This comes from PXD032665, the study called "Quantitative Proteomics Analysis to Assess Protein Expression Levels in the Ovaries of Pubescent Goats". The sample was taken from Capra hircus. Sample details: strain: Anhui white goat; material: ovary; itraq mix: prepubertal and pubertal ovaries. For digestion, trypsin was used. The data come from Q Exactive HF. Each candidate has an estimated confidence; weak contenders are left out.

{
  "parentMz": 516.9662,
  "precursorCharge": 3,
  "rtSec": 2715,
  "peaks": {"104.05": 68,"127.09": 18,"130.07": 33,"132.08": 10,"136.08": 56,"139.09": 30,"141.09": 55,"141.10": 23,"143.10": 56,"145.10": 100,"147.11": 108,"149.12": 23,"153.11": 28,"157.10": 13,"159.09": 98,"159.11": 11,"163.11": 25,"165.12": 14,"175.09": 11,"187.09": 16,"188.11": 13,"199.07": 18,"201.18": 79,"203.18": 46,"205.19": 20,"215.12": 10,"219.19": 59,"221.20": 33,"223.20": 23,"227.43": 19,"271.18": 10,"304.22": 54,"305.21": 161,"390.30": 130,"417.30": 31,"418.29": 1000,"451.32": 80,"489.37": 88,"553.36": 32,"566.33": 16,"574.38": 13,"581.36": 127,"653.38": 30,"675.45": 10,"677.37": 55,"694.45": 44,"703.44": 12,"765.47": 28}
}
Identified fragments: imm(M) (104.05), imm(Y) (136.08), whole tag (305.21), a1 (390.30), b1 (418.29), y1 (451.32), a2 (553.36), b2 (581.36), y3 (653.38), b3 (694.45), b4 (765.47)
Candidate: (+304.21)-LYLAMSDK(+304.21)
How sure: 98%
Modifications: an iTRAQ 8-plex tag on the N-terminus and an iTRAQ 8-plex tag on K8; Molecular formula: C56[13C]14H117N15[15N]2O19S; Explained intensity: 58%; Backbone bonds with an ion: 6 of 7; Source protein: Nesprin-2 (SYNE2, A0A452F2C5); Location: 4555-4562; Neutral mass: 1547.877 Da; Order not shown by the fragments: S6-D7